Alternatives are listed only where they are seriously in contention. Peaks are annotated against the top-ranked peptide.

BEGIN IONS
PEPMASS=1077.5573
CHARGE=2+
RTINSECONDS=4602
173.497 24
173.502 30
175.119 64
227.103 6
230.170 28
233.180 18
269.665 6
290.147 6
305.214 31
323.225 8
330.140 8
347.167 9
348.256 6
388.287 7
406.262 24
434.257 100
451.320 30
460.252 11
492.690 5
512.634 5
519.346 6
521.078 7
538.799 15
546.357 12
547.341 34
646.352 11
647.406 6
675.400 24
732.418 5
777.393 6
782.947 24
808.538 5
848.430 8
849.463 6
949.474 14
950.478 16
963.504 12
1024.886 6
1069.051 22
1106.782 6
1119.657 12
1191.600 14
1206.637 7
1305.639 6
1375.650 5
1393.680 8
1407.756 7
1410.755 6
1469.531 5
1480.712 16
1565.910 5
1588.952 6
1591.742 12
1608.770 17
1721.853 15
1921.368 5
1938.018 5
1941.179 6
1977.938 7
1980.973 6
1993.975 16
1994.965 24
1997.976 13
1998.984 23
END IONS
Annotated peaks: y1 +R (175.119); y2 +D (290.147); y3 +G (347.167); y4 +I (460.252); y6 +SV (646.352); y7 +M (777.393); y8 +A (848.430); y9 +T (949.474); y11 +LE (1191.600); y12 +N (1305.639); b1 +[TMTpro]-E (434.257); b2 +I (547.341); b3 +Q (675.400); b5 +SS (849.463); b6 +N (963.504); y3-NH3 (330.140); y13-NH3 (1375.650); a1 (406.262); a2 (519.346); a3 (647.406); parent-NH3^2+ (1069.051); whole tag (305.214); y9 isotope (950.478)
Interpretation: [TMTpro]-EIQSSNLETAMSVIGDR
Assignment confidence: firm
PTMs: a TMTpro tag on the N-terminus; Molecular formula: C83[13C]7H153N23[15N]2O33S; Precursor error: +1.9 ppm; Intensity explained: 48%; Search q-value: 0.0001; Species: Rattus norvegicus; Measured neutral mass: 2153.100 Da; Order not shown by the fragments: L7-E8, S12-V13

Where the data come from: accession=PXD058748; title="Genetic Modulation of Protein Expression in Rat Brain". Species of origin: Rattus norvegicus. Peptides were generated by digestion with trypsin. MS instrument: Orbitrap Fusion | fragmentation: HCD.